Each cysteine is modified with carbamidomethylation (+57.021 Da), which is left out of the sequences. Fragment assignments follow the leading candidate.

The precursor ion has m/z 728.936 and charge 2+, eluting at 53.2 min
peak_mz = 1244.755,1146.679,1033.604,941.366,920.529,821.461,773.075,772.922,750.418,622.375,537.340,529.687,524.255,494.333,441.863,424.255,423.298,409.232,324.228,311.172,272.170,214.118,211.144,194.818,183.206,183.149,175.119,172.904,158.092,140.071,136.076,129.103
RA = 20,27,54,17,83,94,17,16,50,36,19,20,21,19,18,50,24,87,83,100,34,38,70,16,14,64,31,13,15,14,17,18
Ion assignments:
y1: 175.119
y2: 272.170
y3: 409.232
y4: 524.255
y6: 750.418
y7: 821.461
y8: 920.529
y9: 1033.604
y10: 1146.679
y11(2+): 622.375
b2: 214.118
b3: 311.172
b4: 424.255
b5: 537.340
y1-NH3: 158.092
internal LP-CO: 183.149
internal LP: 211.144
internal LPL: 324.228
internal PLLV: 423.298
internal PLLVA: 494.333
Likeliest peptide: [Carbamyl]-GLPLLVALLDHPR
Match confidence: probable, 85%
Chemical formula: C67H113N19O17
Calculated mass: 1455.8562 Da
Explained intensity: 83%
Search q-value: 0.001

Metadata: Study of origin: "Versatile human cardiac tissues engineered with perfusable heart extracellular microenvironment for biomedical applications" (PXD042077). Sample from Sus scrofa domesticus. Sample details: material: decellularized heart extracellular matrix hydrogel. The digesting enzyme was trypsin. Spectra were acquired by HCD fragmentation; the instrument was Q Exactive HF.